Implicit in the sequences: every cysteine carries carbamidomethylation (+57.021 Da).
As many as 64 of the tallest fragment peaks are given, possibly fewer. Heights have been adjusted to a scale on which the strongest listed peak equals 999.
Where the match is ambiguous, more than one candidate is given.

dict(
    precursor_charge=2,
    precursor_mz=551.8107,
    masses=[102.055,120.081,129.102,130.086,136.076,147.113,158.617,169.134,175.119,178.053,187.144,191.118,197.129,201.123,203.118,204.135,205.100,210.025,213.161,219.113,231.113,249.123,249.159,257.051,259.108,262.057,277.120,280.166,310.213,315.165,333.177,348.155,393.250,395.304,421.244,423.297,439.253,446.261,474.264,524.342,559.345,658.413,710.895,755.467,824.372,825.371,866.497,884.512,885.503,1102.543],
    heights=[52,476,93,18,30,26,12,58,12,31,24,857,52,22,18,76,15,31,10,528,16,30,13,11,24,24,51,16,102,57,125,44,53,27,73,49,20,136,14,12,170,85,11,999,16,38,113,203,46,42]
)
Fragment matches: y7 (755.467), a2 (191.118), b2 (219.113), immonium F (120.081), y8 (884.512), y5 (559.345), y4 (446.261), y3 (333.177), y8-18 (866.497), internal-PVL (310.213), y1-18 (129.102), y6 (658.413), y2 (204.135), internal-PV-28 (169.134), y3-18 (315.165), internal-PV (197.129), immonium E (102.055), internal-FE (277.120), internal-PVLI (423.297), b3 (348.155), internal-FE-28 (249.123), y1 (147.113), internal-FE-18 (259.108), internal-EPVL (439.253), y1-17 (130.086), internal-VL (213.161)
Plausible peptides:
1. AFEPVLIEGK - 0.99
Modifications: none
Formula: C52H83N11O15
Theoretical neutral mass: 1101.6070 Da
Mass error: -0.1 ppm
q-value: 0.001
Species: Escherichia coli
Observed mass: 1101.607 Da
Peptide ends: one end was not made by the enzyme
Residues whose order the peaks leave open: A1-F2

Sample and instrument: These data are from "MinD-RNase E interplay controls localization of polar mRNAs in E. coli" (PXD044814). Source species: Escherichia coli. Experimental condition: strain: chi1488 (minicell-producing); material: minicells (cell poles); extract: anti-GFP pull-down of MS2-GFP-bound RNA, on-bead tryptic digest. Digestion: trypsin. Instrument used: Q Exactive Plus. These are deconvoluted peaks, so an ion of higher charge, the precursor included, can appear at its 1+ m/z.